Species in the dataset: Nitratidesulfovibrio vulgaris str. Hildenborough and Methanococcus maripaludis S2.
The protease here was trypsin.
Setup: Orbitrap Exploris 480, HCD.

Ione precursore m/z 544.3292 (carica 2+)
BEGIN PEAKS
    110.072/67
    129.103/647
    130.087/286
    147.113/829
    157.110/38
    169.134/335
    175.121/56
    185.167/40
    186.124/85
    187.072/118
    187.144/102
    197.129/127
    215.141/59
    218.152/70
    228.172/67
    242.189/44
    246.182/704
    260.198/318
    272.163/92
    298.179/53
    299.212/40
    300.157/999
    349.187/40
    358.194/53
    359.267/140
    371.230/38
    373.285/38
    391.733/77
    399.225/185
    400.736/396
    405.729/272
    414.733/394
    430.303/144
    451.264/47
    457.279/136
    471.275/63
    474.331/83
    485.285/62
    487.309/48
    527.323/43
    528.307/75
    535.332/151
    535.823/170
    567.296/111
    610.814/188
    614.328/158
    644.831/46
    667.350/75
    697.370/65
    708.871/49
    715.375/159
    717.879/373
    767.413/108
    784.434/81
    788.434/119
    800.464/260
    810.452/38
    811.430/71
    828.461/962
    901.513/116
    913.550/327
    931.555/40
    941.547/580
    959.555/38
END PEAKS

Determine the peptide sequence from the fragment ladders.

From precursor m/z 544.3292 and charge 2+, the neutral mass comes to 1086.644 Da.

y series, read from the C-terminus, starting from water plus a proton (19.018):
y1 147.113: +128.095 = K
y2 260.198: +113.085 = L/I
y3 373.285: +113.087 = L/I
y4 474.331: +101.046 = T
y? 931.555: +457.224 = an unresolved gap
Remainder from the last y ion to MH+: 156.10 = R

Here is the b series, read from the N-terminus and starting from a proton (1.007):
b? 485.285: +484.278 = an unresolved gap
b? 614.328: +129.043 = E
b? 715.375: +101.047 = T
b? 828.461: +113.086 = L/I
b? 941.547: +113.086 = L/I
From the final b ion to the full peptide (MH+, water subtracted): 128.09 = K

From b 485.285, y 931.555 and the neutral mass: 328.18 = an unresolved gap

Reading, N- to C-terminus: R[328.18]ETLLK (unresolved stretches are given as masses). L = Leu or Ile.

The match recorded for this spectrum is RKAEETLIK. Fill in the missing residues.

Gap 328.18 -> KAE (328.175)
Total: 1086.640 Da calculated, 1086.644 Da from the precursor.

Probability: 0.99
Peaks accounted for:
  129.10 y1-H2O
  130.09 y1-NH3
  147.11 y1
  187.14 int. TL-CO
  197.13 int. TL-H2O
  215.14 int. TL
  242.19 y2-H2O
  260.20 y2
  349.19 b6-H2O++
  358.19 b6++
  373.29 y3
  405.73 b7-H2O++
  414.73 b7++
  457.28 y8-H2O++
  471.28 b8++
  474.33 y4
  485.29 b4
  535.82 prec-NH3++
  614.33 b5
  697.37 b6-H2O
  715.38 b6
  800.46 a7
  810.45 b7-H2O
  811.43 b7-NH3
  828.46 b7
  913.55 a8
  931.56 y8
  941.55 b8